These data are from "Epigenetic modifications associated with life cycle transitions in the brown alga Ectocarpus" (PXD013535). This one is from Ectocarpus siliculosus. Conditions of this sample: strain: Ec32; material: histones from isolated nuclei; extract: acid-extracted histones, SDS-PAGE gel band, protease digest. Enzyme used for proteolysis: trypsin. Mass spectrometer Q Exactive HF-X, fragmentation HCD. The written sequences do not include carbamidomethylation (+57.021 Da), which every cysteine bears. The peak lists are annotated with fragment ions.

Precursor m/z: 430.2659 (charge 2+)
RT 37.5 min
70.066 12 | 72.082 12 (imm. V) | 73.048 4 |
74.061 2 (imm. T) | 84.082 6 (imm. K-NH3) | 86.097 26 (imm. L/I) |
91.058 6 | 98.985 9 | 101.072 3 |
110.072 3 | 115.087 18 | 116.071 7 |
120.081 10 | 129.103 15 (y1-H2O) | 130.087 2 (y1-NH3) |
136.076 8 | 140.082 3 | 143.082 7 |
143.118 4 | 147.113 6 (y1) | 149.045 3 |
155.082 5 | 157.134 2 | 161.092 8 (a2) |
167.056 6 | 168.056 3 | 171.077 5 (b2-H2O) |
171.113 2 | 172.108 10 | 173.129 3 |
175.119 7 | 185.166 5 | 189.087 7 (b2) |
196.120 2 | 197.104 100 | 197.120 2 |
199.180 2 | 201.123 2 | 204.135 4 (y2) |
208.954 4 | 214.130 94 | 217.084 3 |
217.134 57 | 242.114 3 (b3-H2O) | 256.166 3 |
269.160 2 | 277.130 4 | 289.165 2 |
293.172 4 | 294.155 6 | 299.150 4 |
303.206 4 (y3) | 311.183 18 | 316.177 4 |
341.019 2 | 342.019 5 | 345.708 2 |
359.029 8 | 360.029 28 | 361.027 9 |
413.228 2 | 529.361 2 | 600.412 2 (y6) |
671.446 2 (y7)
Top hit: STAALIVGK [90%]
Molecular formula: C38H70N10O12
Theoretical neutral mass: 858.5175 Da
Error: -0.3 ppm
Matched intensity: 17%
Residues whose order the peaks leave open: S1-T2, A4-I6